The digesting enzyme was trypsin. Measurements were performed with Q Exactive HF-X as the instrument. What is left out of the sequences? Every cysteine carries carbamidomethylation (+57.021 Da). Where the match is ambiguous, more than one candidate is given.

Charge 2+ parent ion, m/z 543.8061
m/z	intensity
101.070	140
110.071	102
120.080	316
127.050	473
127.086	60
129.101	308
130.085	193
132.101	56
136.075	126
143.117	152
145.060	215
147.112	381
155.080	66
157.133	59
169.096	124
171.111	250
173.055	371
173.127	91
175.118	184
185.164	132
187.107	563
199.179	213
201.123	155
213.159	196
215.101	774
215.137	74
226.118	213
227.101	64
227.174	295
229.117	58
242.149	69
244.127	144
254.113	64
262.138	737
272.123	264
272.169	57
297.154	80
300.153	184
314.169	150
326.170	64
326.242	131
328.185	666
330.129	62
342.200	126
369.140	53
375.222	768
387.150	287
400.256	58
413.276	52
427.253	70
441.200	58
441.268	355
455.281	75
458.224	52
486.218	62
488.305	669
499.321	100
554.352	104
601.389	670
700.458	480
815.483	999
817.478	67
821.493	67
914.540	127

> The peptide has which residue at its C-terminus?
It is lysine (K).

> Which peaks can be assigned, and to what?
147.112 → y1+ +K
262.138 → y2+ +D
375.222 → y3+ +L
488.305 → y4+ +L
601.389 → y5+ +L
700.458 → y6+ +V
815.483 → y7+ +D
173.055 → b2+ +GD
272.123 → b3+ +V
387.150 → b4+ +D
486.218 → b5+ +V
129.101 → y1-H2O+
130.085 → y1-NH3+
254.113 → b3-H2O+
369.140 → b4-H2O+
145.060 → a2+
244.127 → a3+
458.224 → a5+
185.164 → VL-CO internal
187.107 → DV-CO internal
199.179 → LL-CO internal
201.123 → LD-CO internal
213.159 → VL internal
215.101 → DV internal
227.174 → LL internal
229.117 → LD internal
314.169 → VDV internal
326.242 → VLL internal
328.185 → DVL internal
330.129 → DVD internal
342.200 → LLD internal
427.253 → VDVL internal
441.268 → DVLL internal
455.281 → LLLD internal

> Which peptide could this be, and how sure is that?
GDVDVLLLDK
How sure: firm, 99%

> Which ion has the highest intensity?
Assignment for m/z 815.483: y7+, i.e. the last 7 residues (DVLLLDK), charge 1+.

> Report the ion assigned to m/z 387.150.
mz=387.150; ion=b4+; description=the first 4 residues (GDVD), charge 1+